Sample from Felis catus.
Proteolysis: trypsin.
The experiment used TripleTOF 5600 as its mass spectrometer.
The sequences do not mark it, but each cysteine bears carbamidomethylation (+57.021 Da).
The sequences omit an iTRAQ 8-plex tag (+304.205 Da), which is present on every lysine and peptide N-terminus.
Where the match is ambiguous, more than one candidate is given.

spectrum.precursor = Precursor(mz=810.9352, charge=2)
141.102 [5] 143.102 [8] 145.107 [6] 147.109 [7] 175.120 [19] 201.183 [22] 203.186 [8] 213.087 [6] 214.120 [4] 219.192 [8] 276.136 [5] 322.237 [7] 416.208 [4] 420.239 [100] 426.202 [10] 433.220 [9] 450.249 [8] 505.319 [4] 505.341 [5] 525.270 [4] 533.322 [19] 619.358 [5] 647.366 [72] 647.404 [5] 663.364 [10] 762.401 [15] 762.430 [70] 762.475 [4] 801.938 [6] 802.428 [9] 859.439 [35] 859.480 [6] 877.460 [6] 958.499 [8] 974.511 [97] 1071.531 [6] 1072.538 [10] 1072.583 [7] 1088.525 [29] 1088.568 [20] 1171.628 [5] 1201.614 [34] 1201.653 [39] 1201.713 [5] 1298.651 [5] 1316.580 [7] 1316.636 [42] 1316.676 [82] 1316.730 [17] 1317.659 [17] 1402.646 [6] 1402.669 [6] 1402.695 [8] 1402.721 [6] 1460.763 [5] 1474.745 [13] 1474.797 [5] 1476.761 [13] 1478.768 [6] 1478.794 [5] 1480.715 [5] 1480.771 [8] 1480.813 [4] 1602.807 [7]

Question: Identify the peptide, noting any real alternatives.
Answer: DLNPDVNVFQR - 99%

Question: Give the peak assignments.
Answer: 175.120: y1 | 450.249: y3 | 663.364: y5 | 762.430: y6 | 877.460: y7 | 974.511: y8 | 1088.568: y9 | 1201.614: y10 | 420.239: b1 | 533.322: b2 | 647.366: b3 | 859.439: b5 | 958.499: b6 | 1072.538: b7 | 1171.628: b8 | 433.220: y3-NH3 | 1071.531: y9-NH3 | 801.938: p-H2O²⁺ | 802.428: p-NH3²⁺ | 213.087: internal PD | 214.120: internal VN | 276.136: internal FQ | 426.202: internal NPDV | 525.270: internal PDVNV

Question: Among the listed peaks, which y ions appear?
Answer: y1, y3, y5, y6, y7, y8, y9 and y10.